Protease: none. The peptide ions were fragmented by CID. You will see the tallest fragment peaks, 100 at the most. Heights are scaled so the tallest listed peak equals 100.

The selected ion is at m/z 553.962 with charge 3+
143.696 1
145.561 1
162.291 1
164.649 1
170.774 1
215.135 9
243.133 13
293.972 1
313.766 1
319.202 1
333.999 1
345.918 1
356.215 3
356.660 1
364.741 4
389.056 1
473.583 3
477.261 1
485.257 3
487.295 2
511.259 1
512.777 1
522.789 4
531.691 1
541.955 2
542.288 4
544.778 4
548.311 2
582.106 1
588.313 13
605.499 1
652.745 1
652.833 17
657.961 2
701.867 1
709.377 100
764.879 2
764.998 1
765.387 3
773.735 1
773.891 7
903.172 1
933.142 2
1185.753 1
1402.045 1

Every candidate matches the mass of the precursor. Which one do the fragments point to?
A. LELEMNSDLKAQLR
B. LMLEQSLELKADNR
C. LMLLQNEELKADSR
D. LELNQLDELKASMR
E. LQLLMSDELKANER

It is A, LELEMNSDLKAQLR. The counts of b and y ions that match are 10 for A, 1 for B, 1 for C, 5 for D and 1 for E.

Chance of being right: 0.99
Identified fragments: 487.295: y4, 364.741: y6 2+, 522.789: y9 2+, 588.313: y10 2+, 652.833: y11 2+, 709.377: y12 2+, 773.891: y13 2+, 243.133: b2, 356.215: b3, 485.257: b4, 764.879: y13-H2O 2+, 765.387: y13-NH3 2+, 215.135: a2